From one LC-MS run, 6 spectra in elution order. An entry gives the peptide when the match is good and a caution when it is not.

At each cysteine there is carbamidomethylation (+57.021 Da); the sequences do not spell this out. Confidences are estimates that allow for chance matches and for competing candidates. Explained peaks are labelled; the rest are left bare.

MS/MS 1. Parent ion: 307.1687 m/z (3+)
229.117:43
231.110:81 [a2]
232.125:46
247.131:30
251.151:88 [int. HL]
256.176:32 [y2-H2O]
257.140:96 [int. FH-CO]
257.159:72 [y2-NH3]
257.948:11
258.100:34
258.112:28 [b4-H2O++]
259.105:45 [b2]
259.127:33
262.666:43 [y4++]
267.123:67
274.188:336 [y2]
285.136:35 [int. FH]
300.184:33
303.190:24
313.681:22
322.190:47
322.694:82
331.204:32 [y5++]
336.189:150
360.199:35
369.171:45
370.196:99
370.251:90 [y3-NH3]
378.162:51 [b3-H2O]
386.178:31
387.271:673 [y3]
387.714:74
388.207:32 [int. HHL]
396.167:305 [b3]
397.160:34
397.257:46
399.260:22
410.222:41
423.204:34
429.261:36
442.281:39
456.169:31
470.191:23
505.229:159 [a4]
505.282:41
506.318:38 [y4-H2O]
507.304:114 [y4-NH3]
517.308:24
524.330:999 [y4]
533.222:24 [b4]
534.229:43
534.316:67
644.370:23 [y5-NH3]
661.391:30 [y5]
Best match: [-17.0265]-QFHHLVR
Confidence: good
PTMs: cyclisation to pyroglutamate on the N-terminus
Monoisotopic mass: 918.4824 Da
Mass error: +2.0 ppm
Explained intensity: 71%

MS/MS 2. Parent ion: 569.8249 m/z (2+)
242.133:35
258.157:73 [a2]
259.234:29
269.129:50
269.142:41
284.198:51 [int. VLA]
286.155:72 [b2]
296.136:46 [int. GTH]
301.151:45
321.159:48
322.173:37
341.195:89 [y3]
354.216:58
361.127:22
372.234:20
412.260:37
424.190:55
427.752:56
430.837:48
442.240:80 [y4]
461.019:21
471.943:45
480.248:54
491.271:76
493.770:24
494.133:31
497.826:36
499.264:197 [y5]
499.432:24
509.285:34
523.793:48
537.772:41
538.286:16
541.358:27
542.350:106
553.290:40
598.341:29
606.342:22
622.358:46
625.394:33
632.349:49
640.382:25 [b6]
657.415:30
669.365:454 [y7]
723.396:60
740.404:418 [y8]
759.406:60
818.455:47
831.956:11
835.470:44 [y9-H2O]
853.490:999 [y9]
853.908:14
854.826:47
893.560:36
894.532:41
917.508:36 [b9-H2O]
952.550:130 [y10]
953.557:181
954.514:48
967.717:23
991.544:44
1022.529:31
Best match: WVLAVAGTHGK
Confidence: firm
PTMs: none
Monoisotopic mass: 1137.6295 Da
Mass error: +5.1 ppm
Explained intensity: 57%

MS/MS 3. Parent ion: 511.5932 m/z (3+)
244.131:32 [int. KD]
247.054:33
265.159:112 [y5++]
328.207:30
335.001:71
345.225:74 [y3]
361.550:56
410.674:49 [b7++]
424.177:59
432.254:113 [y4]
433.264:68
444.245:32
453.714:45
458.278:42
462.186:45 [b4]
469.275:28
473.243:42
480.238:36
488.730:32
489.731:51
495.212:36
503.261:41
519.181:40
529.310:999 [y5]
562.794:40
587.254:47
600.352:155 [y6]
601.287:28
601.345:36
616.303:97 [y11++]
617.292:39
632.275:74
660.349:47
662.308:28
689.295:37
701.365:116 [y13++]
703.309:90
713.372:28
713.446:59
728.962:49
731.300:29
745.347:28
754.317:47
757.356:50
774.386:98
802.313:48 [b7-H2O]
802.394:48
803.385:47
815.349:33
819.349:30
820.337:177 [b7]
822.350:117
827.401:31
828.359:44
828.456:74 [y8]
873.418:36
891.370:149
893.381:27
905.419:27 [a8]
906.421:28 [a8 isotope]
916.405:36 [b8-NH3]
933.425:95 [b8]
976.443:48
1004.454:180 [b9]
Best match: MGICKDDLAPSLGR
Confidence: firm
PTMs: only the fixed ones
Monoisotopic mass: 1531.7487 Da
Mass error: +5.9 ppm
Explained intensity: 53%

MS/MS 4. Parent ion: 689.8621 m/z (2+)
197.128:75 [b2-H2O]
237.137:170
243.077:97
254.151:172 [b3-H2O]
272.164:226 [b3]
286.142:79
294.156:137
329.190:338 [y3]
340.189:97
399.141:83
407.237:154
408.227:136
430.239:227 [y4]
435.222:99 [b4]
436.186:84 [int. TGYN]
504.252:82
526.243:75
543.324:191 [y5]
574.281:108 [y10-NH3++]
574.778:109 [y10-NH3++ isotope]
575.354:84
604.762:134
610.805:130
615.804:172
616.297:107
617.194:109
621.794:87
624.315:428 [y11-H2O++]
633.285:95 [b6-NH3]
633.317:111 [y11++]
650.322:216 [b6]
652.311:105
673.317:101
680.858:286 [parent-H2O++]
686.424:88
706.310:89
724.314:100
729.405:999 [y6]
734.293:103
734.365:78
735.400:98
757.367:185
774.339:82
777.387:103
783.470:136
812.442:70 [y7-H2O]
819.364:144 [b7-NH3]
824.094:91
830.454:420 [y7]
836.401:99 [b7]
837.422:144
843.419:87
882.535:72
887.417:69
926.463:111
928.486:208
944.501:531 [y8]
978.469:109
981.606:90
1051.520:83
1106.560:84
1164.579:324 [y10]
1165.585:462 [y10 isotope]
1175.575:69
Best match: LTGYNTWLTGPR
Confidence: firm
PTMs: none
Monoisotopic mass: 1377.7041 Da
Mass error: +4.0 ppm
Explained intensity: 57%

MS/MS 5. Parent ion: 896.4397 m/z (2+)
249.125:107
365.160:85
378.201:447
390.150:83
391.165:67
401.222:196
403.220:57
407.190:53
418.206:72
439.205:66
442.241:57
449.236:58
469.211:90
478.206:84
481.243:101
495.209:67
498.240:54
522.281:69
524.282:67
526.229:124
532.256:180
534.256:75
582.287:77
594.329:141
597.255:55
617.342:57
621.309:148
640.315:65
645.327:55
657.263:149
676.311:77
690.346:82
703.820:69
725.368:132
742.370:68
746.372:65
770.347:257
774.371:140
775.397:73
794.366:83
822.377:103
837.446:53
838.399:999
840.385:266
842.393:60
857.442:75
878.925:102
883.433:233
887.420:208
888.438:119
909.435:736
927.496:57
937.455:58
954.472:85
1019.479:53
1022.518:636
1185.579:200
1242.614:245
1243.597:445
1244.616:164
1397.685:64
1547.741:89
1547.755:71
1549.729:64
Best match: no reliable match

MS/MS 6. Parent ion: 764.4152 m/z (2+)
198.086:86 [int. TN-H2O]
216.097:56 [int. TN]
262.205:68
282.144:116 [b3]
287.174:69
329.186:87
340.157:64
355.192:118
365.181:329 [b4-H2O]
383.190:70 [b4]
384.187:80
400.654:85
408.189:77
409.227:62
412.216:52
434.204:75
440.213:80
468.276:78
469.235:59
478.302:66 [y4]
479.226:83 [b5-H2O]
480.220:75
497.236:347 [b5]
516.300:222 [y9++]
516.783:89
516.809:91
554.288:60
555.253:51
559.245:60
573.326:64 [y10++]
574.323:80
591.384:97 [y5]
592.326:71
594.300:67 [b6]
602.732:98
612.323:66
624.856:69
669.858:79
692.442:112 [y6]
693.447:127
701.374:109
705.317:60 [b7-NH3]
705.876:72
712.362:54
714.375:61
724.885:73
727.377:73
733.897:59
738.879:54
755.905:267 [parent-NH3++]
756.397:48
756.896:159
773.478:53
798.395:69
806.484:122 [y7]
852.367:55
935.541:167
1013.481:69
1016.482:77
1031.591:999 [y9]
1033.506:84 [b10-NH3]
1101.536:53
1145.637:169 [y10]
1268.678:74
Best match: [-17.0265]-QAVTNPQNTLFAIK
Confidence: firm
PTMs: cyclisation to pyroglutamate on the N-terminus
Monoisotopic mass: 1526.8093 Da
Mass error: +4.3 ppm
Explained intensity: 50%

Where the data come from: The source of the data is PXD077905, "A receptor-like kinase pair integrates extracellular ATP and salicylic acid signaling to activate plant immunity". The sample is from Escherichia coli. Experimental condition: material: recombinant protein gel band from in vitro kinase reaction; extract: in-gel trypsin digest. Protease: trypsin. Instrument for these spectra: timsTOF Pro 2.